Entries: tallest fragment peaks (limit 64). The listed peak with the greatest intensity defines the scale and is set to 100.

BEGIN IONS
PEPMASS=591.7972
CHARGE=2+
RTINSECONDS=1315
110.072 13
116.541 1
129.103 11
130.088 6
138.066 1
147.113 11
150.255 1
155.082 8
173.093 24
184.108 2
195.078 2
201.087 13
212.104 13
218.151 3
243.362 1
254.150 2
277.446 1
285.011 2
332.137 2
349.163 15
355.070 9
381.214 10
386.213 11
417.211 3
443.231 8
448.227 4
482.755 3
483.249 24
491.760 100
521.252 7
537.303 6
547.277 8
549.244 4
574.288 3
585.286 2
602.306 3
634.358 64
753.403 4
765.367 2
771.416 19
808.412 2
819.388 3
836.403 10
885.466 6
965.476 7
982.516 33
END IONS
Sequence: AEPNHPGVYAK [secure]
Modified residues: none
Calculated monoisotopic mass: 1181.5829 Da
Explained intensity: 88%
Cleavages seen: 8 of 10
Measured neutral mass: 1181.580 Da
Order not fixed by the main ion series: A1-E2, G7-V8
Fragment matches: 110.072 [Imm-H], 129.103 [y1-H2O], 130.088 [y1-NH3], 147.113 [y1], 155.082 [internal PG], 173.093 [a2], 184.108 [internal PN-CO], 201.087 [b2], 212.104 [internal PN], 218.151 [y2], 254.150 [internal PGV], 349.163 [internal PNH], 381.214 [y3], 386.213 [y7^2+], 443.231 [y8^2+], 483.249 [y9-NH3^2+], 491.760 [y9^2+], 521.252 [a5], 537.303 [y5], 547.277 [y10-H2O^2+], 549.244 [b5], 602.306 [internal PNHPGV], 634.358 [y6], 771.416 [y7], 885.466 [y8], 965.476 [y9-NH3], 982.516 [y9]

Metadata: The sample under study is from Homo sapiens. How were the ions fragmented? By HCD.